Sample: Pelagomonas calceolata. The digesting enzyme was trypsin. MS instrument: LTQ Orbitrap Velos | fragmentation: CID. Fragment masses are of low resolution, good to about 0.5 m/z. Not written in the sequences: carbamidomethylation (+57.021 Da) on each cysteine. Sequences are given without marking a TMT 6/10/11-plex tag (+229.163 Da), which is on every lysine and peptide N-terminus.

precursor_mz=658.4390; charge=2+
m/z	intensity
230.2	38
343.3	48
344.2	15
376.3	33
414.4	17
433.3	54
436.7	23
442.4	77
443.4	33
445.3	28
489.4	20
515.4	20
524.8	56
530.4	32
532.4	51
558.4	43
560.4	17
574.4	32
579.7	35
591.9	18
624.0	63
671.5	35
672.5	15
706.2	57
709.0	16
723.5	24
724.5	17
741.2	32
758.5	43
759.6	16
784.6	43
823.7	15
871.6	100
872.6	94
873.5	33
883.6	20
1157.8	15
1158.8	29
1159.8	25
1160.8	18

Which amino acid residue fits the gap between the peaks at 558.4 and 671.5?
The gap is 113.1, which matches leucine or isoleucine (L/I), residue mass 113.1.

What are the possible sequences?
TNILIVGK
Confidence in the match: very high
Not ruled out: n/a

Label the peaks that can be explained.
871.6: y6+
433.3: y2+
532.4: y3+
558.4: b3+
784.6: b5+
758.5: y5+
671.5: b4+
376.3: y1+
530.4: a3+
445.3: b2+
883.6: b6+
515.4: y3-NH3+
759.6: y5+ M+1
672.5: b4+ M+1

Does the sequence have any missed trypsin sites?
There are none.

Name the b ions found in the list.
b2, b3, b4, b5 and b6.

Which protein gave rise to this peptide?
PARP-type domain-containing protein (PECAL_1P29730, A0A8J2SAB5), residues 347 to 354.

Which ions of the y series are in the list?
y1, y2, y3, y5 and y6.